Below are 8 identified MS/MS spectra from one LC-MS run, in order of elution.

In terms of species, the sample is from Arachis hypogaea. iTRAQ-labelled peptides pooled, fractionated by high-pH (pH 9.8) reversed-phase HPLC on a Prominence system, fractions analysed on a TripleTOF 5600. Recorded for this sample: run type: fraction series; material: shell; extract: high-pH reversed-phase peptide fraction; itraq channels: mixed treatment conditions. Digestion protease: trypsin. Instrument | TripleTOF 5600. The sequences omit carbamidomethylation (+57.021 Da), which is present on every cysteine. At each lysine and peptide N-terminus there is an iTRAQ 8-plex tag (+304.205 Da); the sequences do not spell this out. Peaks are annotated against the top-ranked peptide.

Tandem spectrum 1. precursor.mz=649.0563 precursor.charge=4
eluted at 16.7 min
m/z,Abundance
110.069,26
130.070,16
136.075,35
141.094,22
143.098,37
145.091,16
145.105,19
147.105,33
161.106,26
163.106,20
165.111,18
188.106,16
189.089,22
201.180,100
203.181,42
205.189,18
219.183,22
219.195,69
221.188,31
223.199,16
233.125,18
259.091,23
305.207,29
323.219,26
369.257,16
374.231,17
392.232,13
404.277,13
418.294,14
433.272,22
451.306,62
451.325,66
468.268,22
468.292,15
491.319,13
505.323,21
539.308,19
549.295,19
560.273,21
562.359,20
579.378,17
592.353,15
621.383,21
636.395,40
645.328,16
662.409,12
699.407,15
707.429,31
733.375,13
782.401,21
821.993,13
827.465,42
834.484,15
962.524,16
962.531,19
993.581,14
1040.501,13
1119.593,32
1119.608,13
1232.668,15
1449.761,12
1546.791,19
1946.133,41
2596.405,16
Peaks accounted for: y1 451.325, b1 468.268, b2 539.308, b4 782.401, b6 1040.501, imm. Y 136.075
Hits:
1. YAQDEEAADDQEETGWK - high, 90%

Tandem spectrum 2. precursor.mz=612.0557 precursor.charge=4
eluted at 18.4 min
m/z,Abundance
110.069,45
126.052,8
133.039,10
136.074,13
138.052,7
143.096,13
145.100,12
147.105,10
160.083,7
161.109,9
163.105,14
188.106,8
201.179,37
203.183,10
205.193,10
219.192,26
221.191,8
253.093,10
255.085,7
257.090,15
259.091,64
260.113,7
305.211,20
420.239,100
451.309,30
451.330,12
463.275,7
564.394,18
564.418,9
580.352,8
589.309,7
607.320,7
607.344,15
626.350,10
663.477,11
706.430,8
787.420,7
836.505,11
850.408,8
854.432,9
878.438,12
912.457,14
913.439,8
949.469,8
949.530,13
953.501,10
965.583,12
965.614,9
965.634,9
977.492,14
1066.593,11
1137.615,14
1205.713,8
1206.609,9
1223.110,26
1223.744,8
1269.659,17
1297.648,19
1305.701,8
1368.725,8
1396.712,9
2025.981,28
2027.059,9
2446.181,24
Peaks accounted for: y2 580.352, y5 912.457, y14 2025.981, b1 420.239, b4 854.432, b5 953.501, b6 1066.593, b7 1137.615, b8 1297.648, b9 1396.712, a8 1269.659, a9 1368.725, parent^2+ 1223.110, imm. H 110.069, imm. Y 136.074, tag ion 305.211
Hits:
1. DYRDVLACVHDGCEK - very high, 99%

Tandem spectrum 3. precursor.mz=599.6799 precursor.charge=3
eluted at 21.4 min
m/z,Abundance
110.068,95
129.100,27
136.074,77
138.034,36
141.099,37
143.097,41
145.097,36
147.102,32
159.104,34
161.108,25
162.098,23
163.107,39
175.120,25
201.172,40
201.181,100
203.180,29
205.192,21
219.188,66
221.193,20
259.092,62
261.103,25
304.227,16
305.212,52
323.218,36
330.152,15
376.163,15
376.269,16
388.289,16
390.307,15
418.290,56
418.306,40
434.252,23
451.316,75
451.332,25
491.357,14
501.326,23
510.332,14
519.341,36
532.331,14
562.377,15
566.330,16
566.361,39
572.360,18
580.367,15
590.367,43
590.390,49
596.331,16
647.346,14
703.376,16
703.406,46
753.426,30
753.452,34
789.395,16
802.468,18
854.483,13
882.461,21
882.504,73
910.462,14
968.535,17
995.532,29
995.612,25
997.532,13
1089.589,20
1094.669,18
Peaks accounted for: y1 451.316, y3 703.406, y4 802.468, b1 418.290, b2 519.341, b3 590.390, b4 753.452, b5 882.504, b2-18 501.326, b3-18 572.360, a1 390.307, a2 491.357, a3 562.377, imm. H 110.068, imm. Y 136.074, tag ion 305.212
Hits:
1. LTAYELVHDK - very high, 99%

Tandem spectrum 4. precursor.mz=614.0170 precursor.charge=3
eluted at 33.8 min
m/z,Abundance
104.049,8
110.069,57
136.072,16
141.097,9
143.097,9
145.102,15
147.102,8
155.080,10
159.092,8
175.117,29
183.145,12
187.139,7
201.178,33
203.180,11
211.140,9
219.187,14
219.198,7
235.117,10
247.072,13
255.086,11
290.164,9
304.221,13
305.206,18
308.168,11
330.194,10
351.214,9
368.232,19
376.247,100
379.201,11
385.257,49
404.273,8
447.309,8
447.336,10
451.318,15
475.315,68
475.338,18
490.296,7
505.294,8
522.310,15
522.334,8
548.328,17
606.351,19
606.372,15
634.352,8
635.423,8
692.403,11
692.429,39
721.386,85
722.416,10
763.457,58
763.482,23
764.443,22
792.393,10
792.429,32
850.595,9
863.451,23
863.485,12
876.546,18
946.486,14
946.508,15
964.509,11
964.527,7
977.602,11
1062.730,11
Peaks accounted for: y1 175.117, y3 385.257, y4 522.310, y6 692.429, y7 763.457, y8 876.546, y9 977.602, b1 376.247, b2 475.315, b3 606.351, b4 721.386, b5 792.429, b6 863.451, b7 964.509, y3-17 368.232, y4-17 505.294, b7-18 946.508, imm. H 110.069
Hits:
1. AVMDAATIAGLHPLR - very high, 99%

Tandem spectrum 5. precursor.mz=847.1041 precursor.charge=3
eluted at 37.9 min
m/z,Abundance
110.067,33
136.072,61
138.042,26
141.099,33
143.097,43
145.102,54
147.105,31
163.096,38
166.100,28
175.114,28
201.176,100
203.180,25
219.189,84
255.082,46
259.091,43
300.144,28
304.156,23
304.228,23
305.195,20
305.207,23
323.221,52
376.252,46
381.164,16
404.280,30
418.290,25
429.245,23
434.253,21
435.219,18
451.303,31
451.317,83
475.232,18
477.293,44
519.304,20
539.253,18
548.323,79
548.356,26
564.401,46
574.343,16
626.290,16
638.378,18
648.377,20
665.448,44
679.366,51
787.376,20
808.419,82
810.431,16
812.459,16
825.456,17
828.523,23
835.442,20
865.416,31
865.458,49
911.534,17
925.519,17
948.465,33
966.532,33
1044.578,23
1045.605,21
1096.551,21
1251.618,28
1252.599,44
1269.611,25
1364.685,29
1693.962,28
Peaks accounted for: y1 451.317, y2 564.401, y3 665.448, y4 828.523, y6 1044.578, b1 376.252, b2 477.293, b4 679.366, b5 808.419, b10 1269.611, y5-18 925.519, b7-18 948.465, b11-18 1364.685
Hits:
1. ATAMEGTESSLITDYTLK - very high, 99%

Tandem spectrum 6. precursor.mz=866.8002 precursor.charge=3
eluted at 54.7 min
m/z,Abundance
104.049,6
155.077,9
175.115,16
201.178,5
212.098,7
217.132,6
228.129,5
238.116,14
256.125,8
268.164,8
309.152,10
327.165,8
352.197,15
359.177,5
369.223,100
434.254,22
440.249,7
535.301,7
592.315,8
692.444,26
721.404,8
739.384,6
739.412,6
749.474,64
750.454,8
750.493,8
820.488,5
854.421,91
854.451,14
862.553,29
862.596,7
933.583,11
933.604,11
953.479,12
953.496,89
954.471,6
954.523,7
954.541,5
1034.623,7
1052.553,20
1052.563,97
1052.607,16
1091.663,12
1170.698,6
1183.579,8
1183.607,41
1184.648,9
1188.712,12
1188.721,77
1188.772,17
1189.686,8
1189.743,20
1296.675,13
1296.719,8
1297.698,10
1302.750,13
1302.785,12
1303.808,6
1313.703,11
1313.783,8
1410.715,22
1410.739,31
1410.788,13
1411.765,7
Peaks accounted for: y1 175.115, y3 369.223, y6 692.444, y7 749.474, y8 862.553, y9 933.583, y10 1034.623, y11 1091.663, y12 1188.712, y13 1302.750, b1 434.254, b2 535.301, b3 592.315, b4 739.384, b5 854.421, b6 953.496, b7 1052.553, b8 1183.607, b9 1296.675, b10 1410.715, y3-17 352.197, y12-18 1170.698, internal LGP 268.164, internal PGTA 327.165, internal PGTAL 440.249
Hits:
1. ETGFDVVMINPGTALGPLIPPR - very high, 99%

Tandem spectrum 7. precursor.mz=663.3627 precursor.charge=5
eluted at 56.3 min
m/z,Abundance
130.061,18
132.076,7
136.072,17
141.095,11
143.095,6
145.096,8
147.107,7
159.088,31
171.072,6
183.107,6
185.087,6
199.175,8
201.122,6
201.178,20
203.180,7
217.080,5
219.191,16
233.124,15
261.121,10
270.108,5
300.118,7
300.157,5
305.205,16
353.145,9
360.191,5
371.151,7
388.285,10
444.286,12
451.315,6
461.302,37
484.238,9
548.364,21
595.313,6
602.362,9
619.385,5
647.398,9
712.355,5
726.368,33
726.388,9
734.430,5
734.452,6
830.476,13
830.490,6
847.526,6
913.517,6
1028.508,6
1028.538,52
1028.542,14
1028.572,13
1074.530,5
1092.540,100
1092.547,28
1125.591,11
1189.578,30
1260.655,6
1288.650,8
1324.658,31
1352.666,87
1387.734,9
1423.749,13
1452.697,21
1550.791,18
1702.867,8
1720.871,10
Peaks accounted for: y2 548.364, y3 734.452, y4 847.526, b5 830.476, b7 1092.540, b8 1189.578, b9 1352.666, b10^2+ 726.368, b11 1550.791, b6-64 913.517, b7-64 1028.542, b7-18 1074.530, b8-64 1125.591, b9-64 1288.650, b13-18 1720.871, a9 1324.658, internal IAD 300.157, internal PYV 360.191
Hits:
1. RPASNM[Oxidation]DPYVVTSLIADTTILWKP - high, 90%

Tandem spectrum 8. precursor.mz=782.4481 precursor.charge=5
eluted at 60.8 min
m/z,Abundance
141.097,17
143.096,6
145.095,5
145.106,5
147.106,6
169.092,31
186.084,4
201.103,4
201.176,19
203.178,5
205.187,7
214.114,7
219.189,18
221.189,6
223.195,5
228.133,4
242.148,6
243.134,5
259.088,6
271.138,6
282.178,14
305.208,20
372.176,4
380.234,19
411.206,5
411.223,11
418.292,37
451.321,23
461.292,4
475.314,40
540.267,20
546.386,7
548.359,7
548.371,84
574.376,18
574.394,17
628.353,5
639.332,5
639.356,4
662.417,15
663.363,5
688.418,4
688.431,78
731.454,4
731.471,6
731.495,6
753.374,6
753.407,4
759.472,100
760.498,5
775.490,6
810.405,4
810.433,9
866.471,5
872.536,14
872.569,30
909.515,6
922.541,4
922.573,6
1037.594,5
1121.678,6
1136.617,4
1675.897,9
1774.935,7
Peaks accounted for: y1 451.321, y2 548.371, y3 662.417, y4 775.490, y5 922.573, b1 418.292, b2 475.314, b3 574.394, b4 688.431, b5 759.472, b6 872.536, a3 546.386, a5 731.471, internal NI 228.133, internal IE 243.134, internal GVN 271.138, internal IEE 372.176, internal PAIE 411.223, internal PAIEE 540.267, internal PAIEEV 639.332, internal KDD 663.363, internal FKDD 810.433
Hits:
1. IGVNAIPAIEEVNIFKDDVVIQFLNPK - high, 90%